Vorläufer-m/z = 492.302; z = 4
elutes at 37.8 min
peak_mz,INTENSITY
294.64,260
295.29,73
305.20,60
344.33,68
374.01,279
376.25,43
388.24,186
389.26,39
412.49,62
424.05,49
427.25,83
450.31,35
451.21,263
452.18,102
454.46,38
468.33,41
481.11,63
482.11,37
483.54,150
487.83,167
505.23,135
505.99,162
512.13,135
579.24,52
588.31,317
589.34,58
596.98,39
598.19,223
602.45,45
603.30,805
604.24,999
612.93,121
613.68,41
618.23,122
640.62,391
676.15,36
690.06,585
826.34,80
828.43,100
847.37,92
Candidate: (+304.21)-AELNDK(+304.21)VHK(+304.21)
Probability correct: 0.99
Alternative assignments: none close
Calculated monoisotopic mass: 1965.1829 Da
Explained intensity: 43%
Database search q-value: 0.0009
Source protein: Myosin-11 (MYH11, P35749)
Species: Homo sapiens
Neutral mass: 1965.179 Da
Order not shown by the fragments: L3-D5
Fragment ions:
| m/z | ion |
|---|---|
| 451.21 | y1 |
| 588.31 | y2 |
| 294.64 | y2++ |
| 344.33 | y3++ |
| 374.01 | y4+++ |
| 376.25 | b1 |
| 505.23 | b2 |
| 847.37 | b5 |
| 640.62 | b6++ |
| 690.06 | b7++ |
| 505.99 | b8+++ |
| 618.23 | b3 or y5++ |
| 452.18 | y1 iso1 |
| 589.34 | y2 iso1 |

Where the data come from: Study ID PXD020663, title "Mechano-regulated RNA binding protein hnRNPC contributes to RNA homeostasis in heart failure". The analysed material came from Homo sapiens. Cleavage enzyme: trypsin. The fragmentation method was CID, and the measurements were made on Orbitrap Fusion Lumos. Fragments were measured at unit resolution, so match them within 0.5 m/z.